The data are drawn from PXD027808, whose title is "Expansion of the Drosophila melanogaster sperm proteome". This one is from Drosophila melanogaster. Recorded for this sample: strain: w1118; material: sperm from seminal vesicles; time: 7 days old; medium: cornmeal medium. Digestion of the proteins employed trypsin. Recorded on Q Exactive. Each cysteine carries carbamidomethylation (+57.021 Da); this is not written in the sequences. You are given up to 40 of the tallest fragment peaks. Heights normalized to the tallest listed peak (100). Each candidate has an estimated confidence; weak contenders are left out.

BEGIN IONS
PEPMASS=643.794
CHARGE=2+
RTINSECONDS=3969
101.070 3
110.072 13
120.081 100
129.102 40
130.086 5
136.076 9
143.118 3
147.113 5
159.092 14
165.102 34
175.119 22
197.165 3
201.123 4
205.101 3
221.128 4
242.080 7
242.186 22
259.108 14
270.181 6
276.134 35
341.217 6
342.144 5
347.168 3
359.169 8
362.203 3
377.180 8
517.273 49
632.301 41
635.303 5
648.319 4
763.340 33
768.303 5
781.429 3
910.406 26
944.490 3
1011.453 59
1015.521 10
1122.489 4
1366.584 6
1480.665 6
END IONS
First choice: FQTFMN(+0.98)GLGDR, probability 0.99
Modifications: deamidation on N6; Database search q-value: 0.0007; Observed mass: 1285.573 Da; Residues the ladder does not order: F1-Q2, G7-L8, G9-D10
Interpreted peaks: 120.081 immonium F, 1011.453 y9, 517.273 y5, 632.301 y6, 276.134 b2, 763.340 y7, 910.406 y8, 175.119 y1, 259.108 b2-17, 359.169 b3-18, 377.180 b3, 1122.489 y10-17, 347.168 y3, 101.070 immonium Q